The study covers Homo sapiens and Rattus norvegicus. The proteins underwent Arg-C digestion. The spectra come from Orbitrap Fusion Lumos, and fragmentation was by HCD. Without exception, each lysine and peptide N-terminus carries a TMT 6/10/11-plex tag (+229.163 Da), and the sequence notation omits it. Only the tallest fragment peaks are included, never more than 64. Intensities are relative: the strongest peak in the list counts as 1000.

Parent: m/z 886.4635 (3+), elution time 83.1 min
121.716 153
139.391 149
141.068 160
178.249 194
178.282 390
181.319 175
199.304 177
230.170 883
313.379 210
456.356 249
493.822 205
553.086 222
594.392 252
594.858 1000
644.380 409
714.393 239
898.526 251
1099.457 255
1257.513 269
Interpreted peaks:
594.858  b7²⁺
230.170  intact tag
644.380  b8²⁺
1257.513  y10
1099.457  y8
493.822  b5²⁺
Possible sequences:
1. KTLNASDVLSAMEEMEFQR, 0.90
Modifications: only the fixed ones
Precursor error: +3.0 ppm
Share of listed intensity explained: 52%
Bond coverage: 5 of 18
Precursor neutral mass: 2656.369 Da